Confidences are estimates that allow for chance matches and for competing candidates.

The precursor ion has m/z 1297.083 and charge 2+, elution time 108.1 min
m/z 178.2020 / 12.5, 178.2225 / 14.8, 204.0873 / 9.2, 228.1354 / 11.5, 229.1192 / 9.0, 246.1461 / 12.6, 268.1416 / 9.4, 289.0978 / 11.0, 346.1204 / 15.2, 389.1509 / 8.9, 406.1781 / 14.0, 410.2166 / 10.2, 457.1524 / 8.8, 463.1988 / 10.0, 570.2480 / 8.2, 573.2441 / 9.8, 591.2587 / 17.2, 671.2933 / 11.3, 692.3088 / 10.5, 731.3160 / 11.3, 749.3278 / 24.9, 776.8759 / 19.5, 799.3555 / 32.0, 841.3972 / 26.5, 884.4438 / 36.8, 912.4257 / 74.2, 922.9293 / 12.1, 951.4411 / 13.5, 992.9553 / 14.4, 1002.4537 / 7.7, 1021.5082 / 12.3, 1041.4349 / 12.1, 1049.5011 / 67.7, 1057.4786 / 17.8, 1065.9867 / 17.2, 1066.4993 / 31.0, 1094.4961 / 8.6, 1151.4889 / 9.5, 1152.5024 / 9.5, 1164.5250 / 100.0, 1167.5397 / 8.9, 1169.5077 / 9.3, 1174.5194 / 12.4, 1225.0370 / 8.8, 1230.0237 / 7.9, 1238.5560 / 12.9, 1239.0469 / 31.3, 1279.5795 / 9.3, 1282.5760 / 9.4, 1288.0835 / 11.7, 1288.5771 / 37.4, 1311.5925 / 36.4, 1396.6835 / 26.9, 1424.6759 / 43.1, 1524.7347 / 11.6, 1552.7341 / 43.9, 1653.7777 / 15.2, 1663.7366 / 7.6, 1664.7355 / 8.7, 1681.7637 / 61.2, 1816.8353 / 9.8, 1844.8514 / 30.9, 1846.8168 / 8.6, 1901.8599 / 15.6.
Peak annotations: 246.1461 (y2 +QV), 406.1781 (y3 +C(cam)), 463.1988 (y4 +G), 591.2587 (y5 +Q), 692.3088 (y6 +T), 749.3278 (y7 +G), 1041.4349 (y9 +EY), 1169.5077 (y10 +Q), 1282.5760 (y11 +L), 268.1416 (b2 +(pyro)-QR), 410.2166 (b4 +AA), 570.2480 (b5 +C(cam)), 671.2933 (b6 +T), 799.3555 (b7 +Q), 912.4257 (b8 +L), 1049.5011 (b9 +H), 1164.5250 (b10 +D), 1311.5925 (b11 +F), 1424.6759 (b12 +L), 1552.7341 (b13 +Q), 776.8759 (b13²⁺), 1681.7637 (b14 +E), 841.3972 (b14²⁺), 1844.8514 (b15 +Y), 922.9293 (b15²⁺), 1901.8599 (b16 +G), 951.4411 (b16²⁺), 1065.9867 (b18²⁺ +TQ), 1094.4961 (b19²⁺ +G), 1174.5194 (b20²⁺ +C(cam)), 1238.5560 (b21²⁺ +Q), 228.1354 (y2-H2O), 229.1192 (y2-NH3), 389.1509 (y3-NH3), 731.3160 (y7-H2O), 1151.4889 (y10-H2O), 1664.7355 (b14-NH3), 992.9553 (b17-H2O²⁺), 1057.4786 (b18-NH3²⁺), 1230.0237 (b21-NH3²⁺), 884.4438 (a8), 1021.5082 (a9), 1396.6835 (a12), 1524.7347 (a13), 1653.7777 (a14), 1288.0835 (precursor-H2O²⁺), 1288.5771 (precursor-NH3²⁺), 289.0978 (C(cam)Q internal), 346.1204 (QGC(cam) internal), 1152.5024 (y10-H2O isotope), 1239.0469 (b21²⁺ isotope)
Proposed peptide: (pyro)-QRAAC(cam)TQLHDFLQEYGTQGC(cam)QV
P(correct): 99%
Modifications: cyclisation to pyroglutamate on the N-terminus, carbamidomethylation on C5 and carbamidomethylation on C20
Calculated monoisotopic mass: 2592.1486 Da
Intensity explained: 88%
Protein match: Uncharacterized protein (LOC723314, H9H2P7)
Location: 1557-1578
Protein's organism: Macaca mulatta
Measured neutral mass: 2592.151 Da
Residues the ladder does not order: Q1-R2

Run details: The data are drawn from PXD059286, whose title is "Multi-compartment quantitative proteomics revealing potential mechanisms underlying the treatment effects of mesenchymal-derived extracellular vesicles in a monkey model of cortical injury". Species of origin: Macaca mulatta. The sample: material: depleted plasma; health: cortical injury of primary motor cortex; time: 14 days after injury (before second infusion). The protease here was trypsin. Which instrument and fragmentation? Orbitrap Fusion Lumos and HCD.